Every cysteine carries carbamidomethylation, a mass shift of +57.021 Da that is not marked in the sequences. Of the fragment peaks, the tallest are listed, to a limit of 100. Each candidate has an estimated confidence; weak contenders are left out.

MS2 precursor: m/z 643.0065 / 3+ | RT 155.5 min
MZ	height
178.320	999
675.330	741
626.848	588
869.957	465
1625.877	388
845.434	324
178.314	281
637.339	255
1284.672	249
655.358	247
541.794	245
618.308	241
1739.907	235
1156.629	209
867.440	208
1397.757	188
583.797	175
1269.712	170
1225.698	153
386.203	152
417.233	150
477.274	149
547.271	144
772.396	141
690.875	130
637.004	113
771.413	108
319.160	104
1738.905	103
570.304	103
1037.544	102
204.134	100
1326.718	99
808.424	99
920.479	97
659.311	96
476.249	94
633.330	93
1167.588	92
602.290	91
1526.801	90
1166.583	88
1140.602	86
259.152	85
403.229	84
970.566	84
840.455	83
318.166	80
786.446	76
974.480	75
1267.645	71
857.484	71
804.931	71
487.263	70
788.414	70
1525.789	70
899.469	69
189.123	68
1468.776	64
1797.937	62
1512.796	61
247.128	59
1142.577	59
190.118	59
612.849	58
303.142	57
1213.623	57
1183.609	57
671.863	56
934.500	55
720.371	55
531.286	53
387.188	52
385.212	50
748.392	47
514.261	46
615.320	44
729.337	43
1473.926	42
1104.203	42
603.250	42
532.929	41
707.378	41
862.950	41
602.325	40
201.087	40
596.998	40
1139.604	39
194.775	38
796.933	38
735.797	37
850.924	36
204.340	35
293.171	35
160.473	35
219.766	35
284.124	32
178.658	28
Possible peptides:
1. ATNVGAALAAIEGLGADIDGK	low, 45%
2. ATNVGAALAAIEGLGADLDGK	low, 45%
I/L variants: identical fragment masses.
Fragment assignments for the leading candidate: 189.123 = z(2)+H, 190.118 = c(2), 204.134 = y(2), 303.142 = z(3), 319.160 = y(3), 386.203 = b(4), 403.229 = c(4), 417.233 = z(4)+H, 514.261 = b(6), 531.286 = c(6), 547.271 = y(5), 602.290 = z(6), 602.325 = c(7), 615.320 = y(13)++, 618.308 = y(6), 637.004 = p-H2O+++, 637.339 = p-H2O+++ M+1, 659.311 = z(7), 671.863 = y(14)++, 675.330 = y(7), 707.378 = y(15)++, 771.413 = y(17)++, 772.396 = z(8), 786.446 = c(9), 788.414 = y(8), 840.455 = b(10), 845.434 = y(9), 857.484 = c(10), 869.957 = z(19)++, 920.479 = z(20)++, 970.566 = c(11), 974.480 = y(10), 1139.604 = b(13), 1142.577 = z(12), 1156.629 = c(13), 1213.623 = z(13), 1269.712 = c(14), 1468.776 = z(16), 1512.796 = c(17), 1525.789 = z(17), 1526.801 = z(17)+H, 1625.877 = c(18), 1738.905 = z(19), 1739.907 = z(19)+H, 1797.937 = c(20)

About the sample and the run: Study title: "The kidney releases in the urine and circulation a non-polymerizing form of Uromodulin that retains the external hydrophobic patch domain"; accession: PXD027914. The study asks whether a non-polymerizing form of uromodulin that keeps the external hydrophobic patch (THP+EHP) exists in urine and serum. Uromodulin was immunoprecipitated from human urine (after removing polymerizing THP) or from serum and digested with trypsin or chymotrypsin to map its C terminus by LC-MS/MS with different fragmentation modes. Sample conditions: organism: Homo sapiens; method: Orbitrap Fusion Lumos, trypsin digest, EThcD. Proteins were cut into peptides with trypsin. Ion dissociation was performed by EThcD.